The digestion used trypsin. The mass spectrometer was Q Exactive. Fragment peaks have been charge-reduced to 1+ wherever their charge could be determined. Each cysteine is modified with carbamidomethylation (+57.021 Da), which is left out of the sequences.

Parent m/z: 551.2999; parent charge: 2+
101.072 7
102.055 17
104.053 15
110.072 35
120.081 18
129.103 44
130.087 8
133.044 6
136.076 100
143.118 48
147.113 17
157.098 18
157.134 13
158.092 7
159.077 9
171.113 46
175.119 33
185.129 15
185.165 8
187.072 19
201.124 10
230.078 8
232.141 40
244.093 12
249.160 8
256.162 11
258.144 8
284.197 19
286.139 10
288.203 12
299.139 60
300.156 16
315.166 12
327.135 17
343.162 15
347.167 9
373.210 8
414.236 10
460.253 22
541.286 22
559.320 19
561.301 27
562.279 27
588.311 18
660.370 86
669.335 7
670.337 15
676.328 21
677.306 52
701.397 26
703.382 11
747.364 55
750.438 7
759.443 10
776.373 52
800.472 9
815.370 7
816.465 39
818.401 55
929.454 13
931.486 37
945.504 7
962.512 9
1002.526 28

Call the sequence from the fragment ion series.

The precursor ion at m/z 551.2999 carries charge 2+, so its neutral mass is 1100.585 Da.

y series, read from the C-terminus, starting from water plus a proton (19.018):
y1 175.119: +156.101 = R
y2 232.141: +57.022 = G
y3 347.167: +115.026 = D
y4 460.253: +113.086 = L/I
y5 559.320: +99.067 = V
y6 660.370: +101.050 = T
y7 759.443: +99.073 = V
y8 816.465: +57.022 = G
y9 945.504: +129.039 = E
y10 1002.526: +57.022 = G
What remains between the final y ion and the whole peptide (MH+)? 99.07 = V

With a proton (1.007) as the starting point, the b ladder from the N-terminus reads:
b 157.098: +156.091 = perhaps R, or G + V (order unknown)
b 286.139: +129.041 = E
b 343.162: +57.023 = G

Peptide match VGEGVTVIDGR; calc. mass 1100.583 Da. Telling L from I takes more than these masses.

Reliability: 99%
Ion assignments:
- immonium E, 102.055
- a2, 129.103
- b2, 157.098
- y1-NH3, 158.092
- y1, 175.119
- y2, 232.141
- int. GEG, 244.093
- a3, 258.144
- b3, 286.139
- a4, 315.166
- b4, 343.162
- y3, 347.167
- y4, 460.253
- y5, 559.320
- y6, 660.370
- y7, 759.443
- y8, 816.465
- y9, 945.504
- y10, 1002.526